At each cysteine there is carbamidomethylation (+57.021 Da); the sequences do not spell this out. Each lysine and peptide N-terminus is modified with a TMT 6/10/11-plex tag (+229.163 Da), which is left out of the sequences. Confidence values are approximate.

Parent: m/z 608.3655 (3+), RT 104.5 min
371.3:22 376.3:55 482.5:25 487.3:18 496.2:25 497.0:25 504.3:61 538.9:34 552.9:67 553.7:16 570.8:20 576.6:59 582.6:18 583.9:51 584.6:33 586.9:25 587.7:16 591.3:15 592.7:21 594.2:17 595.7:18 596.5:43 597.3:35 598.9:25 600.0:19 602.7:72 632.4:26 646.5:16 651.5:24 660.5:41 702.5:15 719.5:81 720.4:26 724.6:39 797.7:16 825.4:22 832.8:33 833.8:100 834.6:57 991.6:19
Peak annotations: 371.3: b4++, 376.3: y1, 487.3: y2-NH3 or b6-H2O++, 496.2: b6++, 504.3: y2, 552.9: b7++, 584.6: a3, 596.5: b8++, 602.7: precursor-H2O+++, 632.4: y3, 651.5: b9-H2O++, 660.5: b9++, 702.5: y4-NH3, 719.5: y4, 720.4: y4 13C, 724.6: b10++, 991.6: b6
First choice: LRLESYISQQK (prob. 99%)
Backbone bonds with an ion: 6 of 10; Protein match: Transient receptor potential cation channel subfamily M member 4 (TRPM4, Q8TD43); Location: 251-261; Organism: Homo sapiens; Observed mass: 1822.075 Da

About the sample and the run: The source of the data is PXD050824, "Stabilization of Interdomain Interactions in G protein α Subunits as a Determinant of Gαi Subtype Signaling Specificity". In terms of species, the sample is from Homo sapiens. Protease for the digest: trypsin. Data were collected with CID fragmentation on Orbitrap Fusion. Fragment tolerance: 0.5 m/z.